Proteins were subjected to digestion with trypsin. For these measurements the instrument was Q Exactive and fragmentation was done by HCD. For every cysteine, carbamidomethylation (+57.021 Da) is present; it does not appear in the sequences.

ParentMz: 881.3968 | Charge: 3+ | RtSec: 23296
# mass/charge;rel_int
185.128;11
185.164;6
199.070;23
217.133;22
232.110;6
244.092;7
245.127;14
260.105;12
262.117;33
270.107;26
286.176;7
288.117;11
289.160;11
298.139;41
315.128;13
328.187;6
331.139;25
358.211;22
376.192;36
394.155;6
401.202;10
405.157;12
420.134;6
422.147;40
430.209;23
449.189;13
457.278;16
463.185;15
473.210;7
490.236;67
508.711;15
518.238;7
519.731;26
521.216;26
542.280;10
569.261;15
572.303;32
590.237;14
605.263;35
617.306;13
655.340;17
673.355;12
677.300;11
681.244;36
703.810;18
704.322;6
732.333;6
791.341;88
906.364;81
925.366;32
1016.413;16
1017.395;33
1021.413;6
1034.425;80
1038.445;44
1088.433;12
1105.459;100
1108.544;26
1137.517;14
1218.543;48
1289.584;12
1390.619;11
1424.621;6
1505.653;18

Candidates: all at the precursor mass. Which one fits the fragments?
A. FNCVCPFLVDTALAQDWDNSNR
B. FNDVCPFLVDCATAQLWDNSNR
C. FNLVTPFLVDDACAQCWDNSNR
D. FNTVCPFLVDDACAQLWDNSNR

A, FNCVCPFLVDTALAQDWDNSNR. Matched b and y ions stand at 20 for A, 6 for B, 7 for C and 6 for D.

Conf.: 0.99
What each peak is: {"y2 +NR": 289.160, "y3 +S": 376.192, "y4 +N": 490.236, "y5 +D": 605.263, "y6 +W": 791.341, "y7 +D": 906.364, "y8 +Q": 1034.425, "y9 +A": 1105.459, "y10 +L": 1218.543, "y11 +A": 1289.584, "y12 +T": 1390.619, "y13 +D": 1505.653, "b2 +FN": 262.117, "b3 +C": 422.147, "b4 +V": 521.216, "b5 +C": 681.244, "b7 +PF": 925.366, "b8 +L": 1038.445, "b9 +V": 1137.517, "b12 +DTA": 1424.621, "y4-NH3": 473.210, "y8-H2O": 1016.413, "y8-NH3": 1017.395, "y8-H2O++": 508.711, "y9-NH3": 1088.433, "b8-NH3": 1021.413, "a3": 394.155, "AL internal": 185.128, "PF-CO internal": 217.133, "CV-CO internal": 232.110, "QD internal": 244.092, "PF internal": 245.127, "CV internal": 260.105, "DTA-H2O internal": 270.107, "TAL internal": 286.176, "DTA internal": 288.117, "AQD internal": 315.128, "LVD internal": 328.187, "PFL internal": 358.211, "DTAL internal": 401.202, "CPF internal": 405.157, "CVC internal": 420.134, "PFLV internal": 457.278, "CPFL internal": 518.238, "PFLVD internal": 572.303, "PFLVDT internal": 673.355}